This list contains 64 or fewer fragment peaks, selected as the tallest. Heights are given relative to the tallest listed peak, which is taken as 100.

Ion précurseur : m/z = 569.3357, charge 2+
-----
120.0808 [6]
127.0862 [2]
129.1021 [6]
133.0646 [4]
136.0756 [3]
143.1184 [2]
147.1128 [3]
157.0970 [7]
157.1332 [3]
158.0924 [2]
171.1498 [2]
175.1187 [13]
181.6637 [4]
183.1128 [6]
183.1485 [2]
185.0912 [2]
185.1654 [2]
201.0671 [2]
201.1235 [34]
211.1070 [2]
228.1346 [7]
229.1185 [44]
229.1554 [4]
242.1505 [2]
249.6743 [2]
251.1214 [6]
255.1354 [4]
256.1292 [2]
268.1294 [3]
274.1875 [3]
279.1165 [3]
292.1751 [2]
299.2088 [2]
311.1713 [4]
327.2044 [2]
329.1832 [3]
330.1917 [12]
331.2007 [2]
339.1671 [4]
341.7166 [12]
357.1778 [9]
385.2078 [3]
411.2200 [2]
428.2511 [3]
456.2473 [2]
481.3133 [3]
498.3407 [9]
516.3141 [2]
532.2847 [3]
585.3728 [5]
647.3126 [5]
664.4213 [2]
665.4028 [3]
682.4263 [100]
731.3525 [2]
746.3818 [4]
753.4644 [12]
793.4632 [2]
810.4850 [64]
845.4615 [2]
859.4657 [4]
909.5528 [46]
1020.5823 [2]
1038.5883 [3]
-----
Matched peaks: 175.1187 = y1 | 498.3407 = y4 | 585.3728 = y5 | 682.4263 = y6 | 341.7166 = y6++ | 753.4644 = y7 | 810.4850 = y8 | 909.5528 = y9 | 1038.5883 = y10 | 229.1185 = b2 | 385.2078 = b4 | 456.2473 = b5 | 158.0924 = y1-NH3 | 481.3133 = y4-NH3 | 664.4213 = y6-H2O | 665.4028 = y6-NH3 | 793.4632 = y8-NH3 | 1020.5823 = y10-H2O | 211.1070 = b2-H2O | 201.1235 = a2 | 428.2511 = a5 | 129.1021 = internal VG-CO | 157.0970 = internal VG | 185.0912 = internal PS | 228.1346 = internal VGA | 256.1292 = internal APS | 357.1778 = internal EVGA
Peptide: VEVGAPSPLLR
P(correct): 99%
Mods: none
Molecular formula: C51H88N14O15
Theoretical neutral mass: 1136.6554 Da
Share of listed intensity explained: 77%
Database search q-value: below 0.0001
Protein: Isoniazid-induced protein IniA (iniA, P9WJ99)
Position in protein: 158-168
Organism: Mycobacterium tuberculosis
Stretches of unproven order: P8-L10
Apparently also in the isolation window: MFLVDTAQGR (2+), giving 279.1165 = b2 | 532.2847 = y5 | 647.3126 = y6 | 746.3818 = y7 | 859.4657 = y8

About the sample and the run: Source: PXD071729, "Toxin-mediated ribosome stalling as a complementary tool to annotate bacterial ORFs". The origin of the sample is Mycobacterium tuberculosis H37Rv. Protease for the digest: trypsin. The instrument used was Orbitrap Eclipse.